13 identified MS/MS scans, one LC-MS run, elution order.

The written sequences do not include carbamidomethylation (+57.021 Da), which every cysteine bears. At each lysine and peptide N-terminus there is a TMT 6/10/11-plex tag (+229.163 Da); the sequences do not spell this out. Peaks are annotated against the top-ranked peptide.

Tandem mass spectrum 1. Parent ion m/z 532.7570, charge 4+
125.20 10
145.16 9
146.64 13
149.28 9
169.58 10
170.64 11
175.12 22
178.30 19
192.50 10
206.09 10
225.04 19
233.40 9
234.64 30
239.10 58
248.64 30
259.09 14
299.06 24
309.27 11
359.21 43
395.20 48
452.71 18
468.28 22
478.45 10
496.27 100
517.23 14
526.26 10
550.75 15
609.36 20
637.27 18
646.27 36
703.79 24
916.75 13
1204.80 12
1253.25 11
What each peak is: 175.12 (y1 +R) | 395.20 (y6++) | 452.71 (y7++ +D) | 517.23 (y8++ +E) | 646.27 (y10++ +EE) | 703.79 (y11++ +D) | 359.21 (b1 +E) | 496.27 (b2 +H) | 248.64 (b2++) | 609.36 (b3 +L) | 637.27 (y10-H2O++) | 468.28 (a2) | 259.09 (internal EE)
Sequence: EHLLDEEEDEEEARR, almost certain

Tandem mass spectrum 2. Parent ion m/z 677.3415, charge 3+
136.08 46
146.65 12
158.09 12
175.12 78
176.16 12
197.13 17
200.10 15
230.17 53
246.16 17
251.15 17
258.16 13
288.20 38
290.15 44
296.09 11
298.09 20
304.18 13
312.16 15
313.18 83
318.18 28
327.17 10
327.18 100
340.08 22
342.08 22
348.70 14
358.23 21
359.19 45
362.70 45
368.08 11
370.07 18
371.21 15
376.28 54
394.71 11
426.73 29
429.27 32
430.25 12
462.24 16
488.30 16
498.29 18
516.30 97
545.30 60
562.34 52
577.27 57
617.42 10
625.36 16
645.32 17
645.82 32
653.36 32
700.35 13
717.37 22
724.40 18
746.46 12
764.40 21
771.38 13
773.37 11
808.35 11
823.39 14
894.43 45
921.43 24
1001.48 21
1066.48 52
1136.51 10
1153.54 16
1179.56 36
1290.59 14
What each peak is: 376.28 (y1 +K) | 562.34 (y3 +GE) | 764.40 (y5 +SD) | 251.15 (b2++ +RD) | 717.37 (b4 +TD) | 359.19 (b4++) | 394.71 (b5++ +A) | 1153.54 (b8 +YSD) | 577.27 (b8++) | 700.35 (b4-NH3) | 771.38 (b5-NH3) | 1136.51 (b8-NH3) | 136.08 (imm(Y)) | 230.17 (tag ion)
Sequence: RDTDAYSDLSDGEK, almost certain
Likely also present: QASHAQLGDAYDQEIR (3+, m/z 677.68): 175.12 (y1) | 288.20 (y2) | 429.27 (b2) | 516.30 (b3) | 545.30 (y4) | 653.36 (b4) | 724.40 (b5) | 823.39 (y6) | 894.43 (y7) | 1066.48 (y9) | 1179.56 (y10)

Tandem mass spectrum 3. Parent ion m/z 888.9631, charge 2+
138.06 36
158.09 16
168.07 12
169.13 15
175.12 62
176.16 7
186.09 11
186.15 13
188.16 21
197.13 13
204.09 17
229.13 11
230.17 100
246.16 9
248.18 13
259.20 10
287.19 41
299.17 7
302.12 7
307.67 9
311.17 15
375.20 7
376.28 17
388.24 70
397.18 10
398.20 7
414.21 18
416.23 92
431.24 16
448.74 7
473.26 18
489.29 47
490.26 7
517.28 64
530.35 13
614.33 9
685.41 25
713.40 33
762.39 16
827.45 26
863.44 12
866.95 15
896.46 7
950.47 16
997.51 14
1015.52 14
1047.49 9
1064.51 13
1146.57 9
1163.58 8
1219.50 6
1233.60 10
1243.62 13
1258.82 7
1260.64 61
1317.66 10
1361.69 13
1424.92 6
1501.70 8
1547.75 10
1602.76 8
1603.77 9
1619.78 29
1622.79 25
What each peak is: 175.12 (y1 +R) | 246.16 (y2 +A) | 431.24 (y4 +GQ) | 762.39 (y7 +MSI) | 863.44 (y8 +T) | 950.47 (y9 +S) | 1064.51 (y10 +N) | 1163.58 (y11 +V) | 1260.64 (y12 +P) | 1361.69 (y13 +T) | 287.19 (b1 +G) | 416.23 (b2 +E) | 517.28 (b3 +T) | 614.33 (b4 +P) | 713.40 (b5 +V) | 827.45 (b6 +N) | 1015.52 (b8 +ST) | 1146.57 (b9 +M) | 1233.60 (b10 +S) | 158.09 (y1-NH3) | 229.13 (y2-NH3) | 414.21 (y4-NH3) | 1047.49 (y10-NH3) | 1243.62 (y12-NH3) | 896.46 (b7-H2O) | 997.51 (b8-H2O) | 259.20 (a1) | 388.24 (a2) | 489.29 (a3) | 685.41 (a5) | 169.13 (internal PV-CO) | 186.09 (internal GQ) | 197.13 (internal PV) | 299.17 (internal IGQ) | 311.17 (internal PVN) | 398.20 (internal PVNS) | 230.17 (tag ion)
Sequence: GETPVNSTMSIGQAR, almost certain

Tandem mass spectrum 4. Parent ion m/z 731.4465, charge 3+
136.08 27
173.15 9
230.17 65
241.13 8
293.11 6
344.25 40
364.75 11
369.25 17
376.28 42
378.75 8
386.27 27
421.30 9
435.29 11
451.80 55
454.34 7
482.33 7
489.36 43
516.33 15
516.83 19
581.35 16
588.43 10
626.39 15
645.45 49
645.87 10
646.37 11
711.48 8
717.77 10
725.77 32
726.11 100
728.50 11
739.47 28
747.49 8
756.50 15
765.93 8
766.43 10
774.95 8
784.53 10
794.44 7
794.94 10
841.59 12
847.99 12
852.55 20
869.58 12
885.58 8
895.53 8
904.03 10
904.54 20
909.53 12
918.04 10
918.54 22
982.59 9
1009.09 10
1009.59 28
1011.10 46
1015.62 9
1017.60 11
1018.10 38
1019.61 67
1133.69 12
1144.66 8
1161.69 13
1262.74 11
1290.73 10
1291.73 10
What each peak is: 376.28 (y1 +K) | 489.36 (y2 +L) | 588.43 (y3 +V) | 645.45 (y4 +G) | 451.80 (y6++ +TR) | 516.33 (y7++ +E) | 904.03 (y14++) | 386.27 (b1 +R) | 756.50 (b5) | 378.75 (b5++) | 869.58 (b6 +I) | 435.29 (b6++) | 516.83 (b7++ +Y) | 1161.69 (b8 +E) | 581.35 (b8++) | 1290.73 (b9 +E) | 645.87 (b9++) | 784.53 (y5-NH3) | 885.58 (y6-NH3) | 482.33 (b2-NH3) | 626.39 (b4-NH3) | 739.47 (b5-NH3) | 852.55 (b6-NH3) | 1015.62 (b7-NH3) | 1144.66 (b8-NH3) | 765.93 (b11-NH3++) | 794.44 (b12-NH3++) | 728.50 (a5) | 841.59 (a6) | 1133.69 (a8) | 1262.74 (a9) | 725.77 (prec-NH3+++) | 293.11 (internal YE) | 136.08 (imm(Y)) | 230.17 (tag ion) | 646.37 (b9++ iso1) | 766.43 (b11-NH3++ iso1) | 794.94 (b12-NH3++ iso1) | 904.54 (y14++ iso1) | 1291.73 (b9 iso1)
Sequence: RISGLIYEETRGVLK, almost certain

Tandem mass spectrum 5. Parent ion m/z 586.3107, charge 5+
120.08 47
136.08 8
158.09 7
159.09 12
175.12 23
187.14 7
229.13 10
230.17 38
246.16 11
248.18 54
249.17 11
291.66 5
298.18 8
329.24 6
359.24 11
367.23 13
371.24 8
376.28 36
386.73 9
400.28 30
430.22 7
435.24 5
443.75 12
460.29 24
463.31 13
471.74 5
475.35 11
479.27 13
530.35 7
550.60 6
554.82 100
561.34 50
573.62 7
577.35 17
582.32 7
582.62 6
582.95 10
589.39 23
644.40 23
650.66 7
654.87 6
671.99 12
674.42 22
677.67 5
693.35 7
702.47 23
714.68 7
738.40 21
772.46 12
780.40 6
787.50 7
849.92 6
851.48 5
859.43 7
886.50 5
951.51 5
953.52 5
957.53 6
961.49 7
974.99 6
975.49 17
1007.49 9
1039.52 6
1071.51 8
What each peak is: 175.12 (y1 +R) | 246.16 (y2 +A) | 359.24 (y3 +I) | 460.29 (y4 +T) | 561.34 (y5 +T) | 674.42 (y6 +L) | 787.50 (y7 +L) | 367.23 (b1 +H) | 582.32 (b3 +TN) | 291.66 (b3++) | 859.43 (b5 +YN) | 430.22 (b5++) | 158.09 (y1-NH3) | 229.13 (y2-NH3) | 1071.51 (b7-CH4SO) | 136.08 (imm(Y)) | 159.09 (imm(W)) | 230.17 (tag ion)
Sequence: HTNYNM[Oxidation]EHIRVGWEQLLTTIAR, highly likely

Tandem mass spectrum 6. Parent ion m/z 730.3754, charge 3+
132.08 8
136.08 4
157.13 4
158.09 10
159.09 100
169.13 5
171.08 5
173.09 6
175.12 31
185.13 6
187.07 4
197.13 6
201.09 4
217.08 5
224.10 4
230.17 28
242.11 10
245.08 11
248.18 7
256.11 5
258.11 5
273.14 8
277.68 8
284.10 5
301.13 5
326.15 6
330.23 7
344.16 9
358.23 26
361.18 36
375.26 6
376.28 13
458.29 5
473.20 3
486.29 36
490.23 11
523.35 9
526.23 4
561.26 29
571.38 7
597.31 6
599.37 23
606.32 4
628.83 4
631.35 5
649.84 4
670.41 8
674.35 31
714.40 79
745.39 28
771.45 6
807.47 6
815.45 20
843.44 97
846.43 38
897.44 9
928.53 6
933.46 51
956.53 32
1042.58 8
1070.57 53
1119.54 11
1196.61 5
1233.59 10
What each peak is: 175.12 (y1 +R) | 361.18 (y3 +GE) | 490.23 (y4 +E) | 561.26 (y5 +A) | 674.35 (y6 +L) | 745.39 (y7 +A) | 846.43 (y8 +T) | 933.46 (y9 +S) | 1119.54 (y10 +W) | 1233.59 (y11 +N) | 358.23 (b1 +Q) | 486.29 (b2 +Q) | 599.37 (b3 +L) | 714.40 (b4 +D) | 843.44 (b5 +E) | 956.53 (b6 +L) | 1070.57 (b7 +N) | 158.09 (y1-NH3) | 344.16 (y3-NH3) | 473.20 (y4-NH3) | 330.23 (a1) | 458.29 (a2) | 571.38 (a3) | 815.45 (a5) | 928.53 (a6) | 1042.58 (a7) | 157.13 (internal AL-CO) | 173.09 (internal TA) | 185.13 (internal AL) | 187.07 (internal EG) | 201.09 (internal AE) | 217.08 (internal DE-CO) | 245.08 (internal DE) | 258.11 (internal AEG) | 273.14 (internal NW-CO) | 301.13 (internal NW) | 159.09 (imm(W)) | 230.17 (tag ion)
Sequence: QQLDELNWSTALAEGER, almost certain

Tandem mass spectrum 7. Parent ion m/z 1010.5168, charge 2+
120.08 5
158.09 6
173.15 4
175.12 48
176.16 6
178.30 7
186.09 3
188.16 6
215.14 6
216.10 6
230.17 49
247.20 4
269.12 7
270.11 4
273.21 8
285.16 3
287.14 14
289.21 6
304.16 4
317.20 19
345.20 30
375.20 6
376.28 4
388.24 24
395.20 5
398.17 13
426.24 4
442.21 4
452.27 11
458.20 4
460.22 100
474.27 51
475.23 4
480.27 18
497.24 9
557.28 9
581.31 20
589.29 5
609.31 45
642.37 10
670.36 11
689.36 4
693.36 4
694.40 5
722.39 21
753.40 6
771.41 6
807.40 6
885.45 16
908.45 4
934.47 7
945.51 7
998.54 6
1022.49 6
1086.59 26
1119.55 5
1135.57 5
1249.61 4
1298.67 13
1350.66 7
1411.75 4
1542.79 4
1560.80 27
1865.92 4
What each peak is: 175.12 (y1 +R) | 304.16 (y2 +E) | 375.20 (y3 +A) | 474.27 (y4 +V) | 589.29 (y5 +D) | 807.40 (y7 +AF) | 908.45 (y8 +T) | 1022.49 (y9 +N) | 1135.57 (y10 +L) | 1249.61 (y11 +N) | 1350.66 (y12 +T) | 1560.80 (y14 +PL) | 345.20 (b1 +D) | 460.22 (b2 +D) | 557.28 (b3 +P) | 670.36 (b4 +L) | 771.41 (b5 +T) | 885.45 (b6 +N) | 998.54 (b7 +L) | 158.09 (y1-NH3) | 287.14 (y2-NH3) | 1542.79 (y14-H2O) | 442.21 (b2-H2O) | 753.40 (b5-H2O) | 317.20 (a1) | 642.37 (a4) | 215.14 (internal LT) | 216.10 (internal TN) | 426.24 (internal PLTN) | 120.08 (imm(F)) | 230.17 (tag ion)
Sequence: DDPLTNLNTAFDVAER, almost certain

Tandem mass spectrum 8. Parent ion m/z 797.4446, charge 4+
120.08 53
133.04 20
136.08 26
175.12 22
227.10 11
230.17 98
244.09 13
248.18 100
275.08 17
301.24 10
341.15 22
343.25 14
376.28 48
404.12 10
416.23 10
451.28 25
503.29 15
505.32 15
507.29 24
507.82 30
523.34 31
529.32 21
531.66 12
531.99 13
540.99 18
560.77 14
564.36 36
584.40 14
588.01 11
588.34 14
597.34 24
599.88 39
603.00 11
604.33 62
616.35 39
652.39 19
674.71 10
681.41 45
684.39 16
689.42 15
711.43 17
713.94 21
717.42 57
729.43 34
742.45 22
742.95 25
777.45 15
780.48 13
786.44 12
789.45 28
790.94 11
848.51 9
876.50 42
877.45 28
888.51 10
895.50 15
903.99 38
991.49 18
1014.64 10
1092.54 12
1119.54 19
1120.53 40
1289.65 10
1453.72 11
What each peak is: 376.28 (y1 +K) | 523.34 (y2 +F) | 681.41 (y4 +GT) | 780.48 (y5 +V) | 416.23 (b2 +DA) | 529.32 (b3 +I) | 616.35 (b4 +S) | 729.43 (b5 +I) | 876.50 (b6 +F) | 507.29 (b7++ +H) | 895.50 (b12++) | 597.34 (b12+++) | 711.43 (b5-H2O) | 848.51 (a6) | 120.08 (imm(F)) | 136.08 (imm(Y)) | 230.17 (tag ion)
Sequence: DAISIFHYAKGQPYIDEVGTFK, almost certain

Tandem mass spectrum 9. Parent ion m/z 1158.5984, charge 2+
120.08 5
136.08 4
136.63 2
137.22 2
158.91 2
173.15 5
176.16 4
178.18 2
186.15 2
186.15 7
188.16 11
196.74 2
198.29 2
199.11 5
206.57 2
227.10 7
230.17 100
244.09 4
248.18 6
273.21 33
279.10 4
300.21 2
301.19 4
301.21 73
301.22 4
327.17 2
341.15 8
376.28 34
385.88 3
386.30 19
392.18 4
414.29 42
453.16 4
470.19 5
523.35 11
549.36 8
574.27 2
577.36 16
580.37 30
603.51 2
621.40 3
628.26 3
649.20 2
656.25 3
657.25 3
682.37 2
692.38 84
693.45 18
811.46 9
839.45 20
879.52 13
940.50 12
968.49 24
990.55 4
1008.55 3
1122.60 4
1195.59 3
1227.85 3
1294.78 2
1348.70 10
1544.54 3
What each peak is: 376.28 (y1 +K) | 523.35 (y2 +F) | 580.37 (y3 +G) | 693.45 (y4 +L) | 879.52 (y6 +GE) | 1008.55 (y7 +E) | 1122.60 (y8 +N) | 1348.70 (y10 +PE) | 301.21 (b1 +A) | 414.29 (b2 +L) | 577.36 (b3 +Y) | 692.38 (b4 +D) | 839.45 (b5 +F) | 968.49 (b6 +E) | 990.55 (y7-H2O) | 273.21 (a1) | 386.30 (a2) | 549.36 (a3) | 811.46 (a5) | 940.50 (a6) | 199.11 (internal EP-CO) | 227.10 (internal EP) | 244.09 (internal EN) | 279.10 (internal YD) | 341.15 (internal PEN) | 392.18 (internal LYD) | 470.19 (internal EPEN) | 656.25 (internal PENEGE) | 120.08 (imm(F)) | 136.08 (imm(Y)) | 230.17 (tag ion)
Sequence: ALYDFEPENEGELGFK, almost certain

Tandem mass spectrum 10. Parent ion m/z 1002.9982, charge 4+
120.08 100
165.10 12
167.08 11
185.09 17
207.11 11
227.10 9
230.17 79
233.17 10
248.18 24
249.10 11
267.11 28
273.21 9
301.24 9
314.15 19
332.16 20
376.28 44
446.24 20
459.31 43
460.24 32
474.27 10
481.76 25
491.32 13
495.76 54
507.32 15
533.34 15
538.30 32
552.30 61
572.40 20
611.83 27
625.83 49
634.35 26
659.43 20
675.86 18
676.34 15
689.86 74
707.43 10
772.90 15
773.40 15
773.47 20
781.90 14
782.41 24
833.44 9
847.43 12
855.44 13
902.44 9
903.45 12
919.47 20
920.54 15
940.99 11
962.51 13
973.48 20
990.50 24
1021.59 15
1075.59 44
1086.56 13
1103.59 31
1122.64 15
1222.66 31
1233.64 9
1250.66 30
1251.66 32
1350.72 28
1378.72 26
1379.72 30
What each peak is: 376.28 (y1 +K) | 507.32 (y2 +M) | 707.43 (y4 +SI) | 533.34 (b2 +FR) | 919.47 (b5 +CPE) | 460.24 (b5++) | 990.50 (b6 +A) | 495.76 (b6++) | 1103.59 (b7 +L) | 552.30 (b7++) | 1250.66 (b8 +F) | 625.83 (b8++) | 1378.72 (b9 +Q) | 689.86 (b9++) | 781.90 (b11++ +PS) | 855.44 (b12++ +F) | 676.34 (b3-NH3) | 773.40 (b4-NH3) | 902.44 (b5-NH3) | 973.48 (b6-NH3) | 1086.56 (b7-NH3) | 772.90 (b11-H2O++) | 962.51 (a6) | 1075.59 (a7) | 1222.66 (a8) | 1350.72 (a9) | 167.08 (internal PS-H2O) | 185.09 (internal PS) | 227.10 (internal PE) | 249.10 (internal HE-H2O) | 267.11 (internal HE) | 314.15 (internal PSF-H2O) | 332.16 (internal PSF) | 120.08 (imm(F)) | 230.17 (tag ion) | 782.41 (b11++ iso1) | 1251.66 (b8 iso1) | 1379.72 (b9 iso1)
Sequence: FRCPEALFQPSFLGM[Oxidation]ESCGIHETTFNSIMK, highly likely

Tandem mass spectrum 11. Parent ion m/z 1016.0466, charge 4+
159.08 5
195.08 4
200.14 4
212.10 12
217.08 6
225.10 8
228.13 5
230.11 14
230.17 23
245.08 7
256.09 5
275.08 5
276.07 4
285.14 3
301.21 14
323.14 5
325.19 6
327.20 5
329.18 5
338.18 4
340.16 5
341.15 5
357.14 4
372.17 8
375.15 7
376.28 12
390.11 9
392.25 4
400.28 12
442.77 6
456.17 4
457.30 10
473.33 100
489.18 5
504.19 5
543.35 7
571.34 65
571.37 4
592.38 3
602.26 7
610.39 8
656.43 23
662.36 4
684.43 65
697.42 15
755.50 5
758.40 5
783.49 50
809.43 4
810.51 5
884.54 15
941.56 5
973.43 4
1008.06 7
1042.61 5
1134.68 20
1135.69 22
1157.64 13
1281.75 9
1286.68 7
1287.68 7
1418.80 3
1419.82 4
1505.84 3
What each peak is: 376.28 (y1 +K) | 473.33 (y2 +P) | 610.39 (y3 +H) | 697.42 (y4 +S) | 810.51 (y5 +L) | 1134.68 (y8 +PNL) | 1281.75 (y9 +F) | 1505.84 (y11 +SH) | 301.21 (b1 +A) | 400.28 (b2 +V) | 457.30 (b3 +G) | 571.34 (b4 +N) | 684.43 (b5 +I) | 783.49 (b6 +V) | 884.54 (b7 +T) | 941.56 (b8 +G) | 1042.61 (b9 +T) | 1157.64 (b10 +D) | 1286.68 (b11 +E) | 592.38 (y3-H2O) | 543.35 (a4) | 656.43 (a5) | 755.50 (a6) | 159.08 (internal TG) | 200.14 (internal NI-CO) | 212.10 (internal PN) | 217.08 (internal TD) | 225.10 (internal SH) | 228.13 (internal NI) | 230.11 (internal QT) | 245.08 (internal DE) | 275.08 (internal NC) | 276.07 (internal CD) | 285.14 (internal HF) | 325.19 (internal PNL) | 327.20 (internal NIV) | 329.18 (internal TQV) | 338.18 (internal LSH) | 372.17 (internal SHF) | 375.15 (internal TGTD) | 390.11 (internal NCD) | 489.18 (internal NCDV) | 662.36 (internal PNLLSH) | 230.17 (tag ion) | 1135.69 (y8 iso1) | 1287.68 (b11 iso1)
Sequence: AVGNIVTGTDEQTQVVLNCDVLSHFPNLLSHPK, almost certain

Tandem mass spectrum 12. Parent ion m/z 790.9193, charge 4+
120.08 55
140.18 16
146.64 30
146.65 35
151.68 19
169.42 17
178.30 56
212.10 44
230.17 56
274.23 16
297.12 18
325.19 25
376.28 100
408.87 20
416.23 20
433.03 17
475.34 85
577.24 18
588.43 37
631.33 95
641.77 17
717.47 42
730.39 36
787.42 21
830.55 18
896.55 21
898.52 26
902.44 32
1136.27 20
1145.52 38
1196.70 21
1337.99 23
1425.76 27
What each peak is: 376.28 (y1 +K) | 475.34 (y2 +V) | 588.43 (y3 +L) | 717.47 (y4 +E) | 830.55 (y5 +L) | 416.23 (b2 +DA) | 631.33 (b4 +TN) | 730.39 (b5 +V) | 787.42 (b6 +G) | 902.44 (b7 +D) | 1145.52 (b10 +EGG) | 212.10 (internal PN) | 325.19 (internal PNI) | 120.08 (imm(F)) | 230.17 (tag ion)
Sequence: DATNVGDEGGFAPNILENSEALELVK, highly likely

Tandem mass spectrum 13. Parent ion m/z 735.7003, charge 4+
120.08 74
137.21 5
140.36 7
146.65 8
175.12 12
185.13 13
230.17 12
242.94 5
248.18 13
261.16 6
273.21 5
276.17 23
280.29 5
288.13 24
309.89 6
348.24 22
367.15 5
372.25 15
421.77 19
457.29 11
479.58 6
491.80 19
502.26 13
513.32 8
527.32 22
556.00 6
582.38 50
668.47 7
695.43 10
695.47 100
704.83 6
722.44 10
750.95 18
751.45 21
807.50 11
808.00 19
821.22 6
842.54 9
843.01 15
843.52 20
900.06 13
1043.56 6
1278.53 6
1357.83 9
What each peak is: 175.12 (y1 +R) | 276.17 (y2 +T) | 502.26 (y4 +PE) | 722.44 (y11++) | 750.95 (y12++ +G) | 807.50 (y13++ +L) | 843.01 (y14++ +A) | 372.25 (b2 +AA) | 582.38 (b4 +PI) | 695.47 (b5 +L) | 842.54 (b6 +F) | 273.21 (a1) | 185.13 (internal AL) | 261.16 (internal LF) | 120.08 (imm(F)) | 230.17 (tag ion) | 751.45 (y12++ iso1) | 808.00 (y13++ iso1) | 843.52 (y14++ iso1)
Sequence: AAPILFASAALALGSSLALKLPETR, highly likely

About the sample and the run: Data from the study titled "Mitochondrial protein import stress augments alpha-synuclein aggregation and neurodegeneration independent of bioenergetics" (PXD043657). The origin of the sample is Mus musculus. Mouse model of Parkinson disease expressing A53T alpha-synuclein was compared with the same model carrying a mild mitochondrial protein import clogger (Ant1 mutant). Detergent-insoluble fractions of spinal cord were analysed by TMT proteomics to find co-aggregating mitochondrial proteins. Sample conditions: material: spinal cord, Triton X-100 insoluble fraction; extract: 0.5% Triton X-100 insoluble fraction. Cleavage enzyme: trypsin. The measurements were made on Orbitrap Fusion Lumos.